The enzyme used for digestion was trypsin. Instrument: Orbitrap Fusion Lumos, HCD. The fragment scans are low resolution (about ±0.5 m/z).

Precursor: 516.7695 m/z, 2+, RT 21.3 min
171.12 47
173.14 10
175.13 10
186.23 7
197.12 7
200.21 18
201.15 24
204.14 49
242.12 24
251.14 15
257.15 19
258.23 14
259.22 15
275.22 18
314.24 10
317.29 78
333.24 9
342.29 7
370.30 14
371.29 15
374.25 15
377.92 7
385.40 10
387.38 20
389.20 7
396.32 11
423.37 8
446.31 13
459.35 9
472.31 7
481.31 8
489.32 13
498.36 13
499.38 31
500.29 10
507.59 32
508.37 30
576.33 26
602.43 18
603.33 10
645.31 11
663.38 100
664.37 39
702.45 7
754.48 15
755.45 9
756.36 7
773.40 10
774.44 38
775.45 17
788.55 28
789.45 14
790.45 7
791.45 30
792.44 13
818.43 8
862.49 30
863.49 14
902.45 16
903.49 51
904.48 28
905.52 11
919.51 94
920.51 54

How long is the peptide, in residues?
It contains 10 residues.

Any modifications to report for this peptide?
None to report.

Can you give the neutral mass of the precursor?
Result 1031.524 Da; calc: (m/z − 1.00728) × 2.

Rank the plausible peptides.
LGAQSSDVQK, 99%

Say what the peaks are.
  275.22 y2
  374.25 y3
  489.32 y4
  576.33 y5
  663.38 y6
  791.45 y7
  396.32 y7 2+
  862.49 y8
  919.51 y9
  171.12 b2
  242.12 b3
  370.30 b4
  257.15 y2-H2O
  472.31 y4-NH3
  773.40 y7-H2O
  774.44 y7-NH3
  902.45 y9-NH3
  342.29 a4
  507.59 p-H2O 2+
  664.37 y6 13C
  775.45 y7-NH3 13C
  792.44 y7 13C
  863.49 y8 13C
  920.51 y9 13C

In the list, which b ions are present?
b2, b3 and b4.

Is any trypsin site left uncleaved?
Missed cleavages: none.

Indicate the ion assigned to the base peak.
For m/z 663.38, the assignment is y6: the last 6 residues (SSDVQK), charge 1+.